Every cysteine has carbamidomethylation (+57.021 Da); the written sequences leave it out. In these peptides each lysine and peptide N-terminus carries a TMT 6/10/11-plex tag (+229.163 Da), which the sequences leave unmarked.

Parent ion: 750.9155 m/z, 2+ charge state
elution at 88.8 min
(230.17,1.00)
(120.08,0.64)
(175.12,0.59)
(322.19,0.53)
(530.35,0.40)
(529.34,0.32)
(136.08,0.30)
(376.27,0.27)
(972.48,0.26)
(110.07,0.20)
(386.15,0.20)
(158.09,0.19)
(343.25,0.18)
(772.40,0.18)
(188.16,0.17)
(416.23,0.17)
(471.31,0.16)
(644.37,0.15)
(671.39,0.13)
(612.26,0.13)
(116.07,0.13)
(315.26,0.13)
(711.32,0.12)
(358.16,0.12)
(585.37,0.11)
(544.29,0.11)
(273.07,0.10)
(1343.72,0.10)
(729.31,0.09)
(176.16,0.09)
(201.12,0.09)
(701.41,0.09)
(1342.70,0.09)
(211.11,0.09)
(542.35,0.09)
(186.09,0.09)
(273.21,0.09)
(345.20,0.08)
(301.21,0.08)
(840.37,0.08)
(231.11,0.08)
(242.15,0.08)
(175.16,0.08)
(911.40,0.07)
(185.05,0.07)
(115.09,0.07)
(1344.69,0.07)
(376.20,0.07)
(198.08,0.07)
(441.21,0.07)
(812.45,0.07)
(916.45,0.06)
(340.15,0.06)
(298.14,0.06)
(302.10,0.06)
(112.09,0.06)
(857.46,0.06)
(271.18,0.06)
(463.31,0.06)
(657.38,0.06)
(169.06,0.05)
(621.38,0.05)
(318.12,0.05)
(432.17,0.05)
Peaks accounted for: {"175.12": "y1 +R", "529.34": "y4 +LQI", "644.37": "y5 +D", "343.25": "b1 +L", "471.31": "b2 +Q", "542.35": "b3 +A", "671.39": "b4 +E", "857.46": "b6 +AD", "972.48": "b7 +D", "158.09": "y1-NH3", "271.18": "y2-NH3", "315.26": "a1", "302.10": "internal ADD", "112.09": "imm(R-NH3)", "230.17": "cleaved tag"}
Ranked matches: {"LQAEADDLQIR": "99%"}
Calculated mass: 1499.8147 Da; Error: +1.2 ppm; Intensity explained: 35%; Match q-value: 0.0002; Protein match: Golgin subfamily A member 3 (GOLGA3, Q08378); Species: Homo sapiens

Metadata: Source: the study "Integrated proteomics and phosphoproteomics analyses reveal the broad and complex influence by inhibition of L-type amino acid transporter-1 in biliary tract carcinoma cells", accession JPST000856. The sample was taken from Homo sapiens. Sample conditions: strain: KKU-213; material: biliary tract cancer cells; extract: whole proteome. The digestion used trypsin. Measured on Q Exactive.